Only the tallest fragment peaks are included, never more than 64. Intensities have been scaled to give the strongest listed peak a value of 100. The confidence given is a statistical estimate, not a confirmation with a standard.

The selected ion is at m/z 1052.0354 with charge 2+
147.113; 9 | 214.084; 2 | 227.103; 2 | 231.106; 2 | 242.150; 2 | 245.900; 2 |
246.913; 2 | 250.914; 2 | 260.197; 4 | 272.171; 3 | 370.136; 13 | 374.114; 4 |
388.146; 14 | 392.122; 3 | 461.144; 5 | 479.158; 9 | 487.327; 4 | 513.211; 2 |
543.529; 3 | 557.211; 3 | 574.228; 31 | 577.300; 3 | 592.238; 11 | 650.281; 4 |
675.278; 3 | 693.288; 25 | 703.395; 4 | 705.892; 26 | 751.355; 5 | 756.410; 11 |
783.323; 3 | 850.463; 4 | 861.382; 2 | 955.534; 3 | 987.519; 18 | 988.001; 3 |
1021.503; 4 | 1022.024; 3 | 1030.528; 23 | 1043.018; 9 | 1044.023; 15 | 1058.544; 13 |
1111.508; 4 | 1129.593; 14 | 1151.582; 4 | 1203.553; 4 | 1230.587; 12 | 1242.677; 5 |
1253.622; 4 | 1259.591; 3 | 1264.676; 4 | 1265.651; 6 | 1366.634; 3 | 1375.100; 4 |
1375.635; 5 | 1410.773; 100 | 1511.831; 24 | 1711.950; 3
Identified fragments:
147.113  y1
260.197  y2
487.327  y4
703.395  y6
850.463  y7
987.519  y8
1058.544  y9
1129.593  y10
1242.677  y11
1410.773  y13
705.892  y13 2+
1511.831  y14
756.410  y14 2+
1711.950  y16
392.122  b3
479.158  b4
592.238  b5
693.288  b6
861.382  b8
214.084  b2-H2O
374.114  b3-H2O
461.144  b4-H2O
574.228  b5-H2O
675.278  b6-H2O
1043.018  precursor-H2O 2+
Peptide matches:
- (+43.01)-STC(+57.02)SLTPALAAHFSENLIK | 0.99
Calculated monoisotopic mass: 2102.0466 Da
Precursor mass error: +4.6 ppm
Explained intensity: 67%
Backbone bonds with an ion: 13 of 18
Source protein: WW domain-containing adapter protein with coiled-coil (WAC, Q9BTA9)
Location: 551-569
Species: Homo sapiens
Measured neutral mass: 2102.056 Da

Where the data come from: The sample under study is from Homo sapiens. Recorded for this sample: strain: U2OS; treatment: untreated; time: 0 h; extract: His10-SUMO-2 conjugate purification (denaturing). The peptides result from digestion with trypsin. The technique used to fragment the peptides was HCD.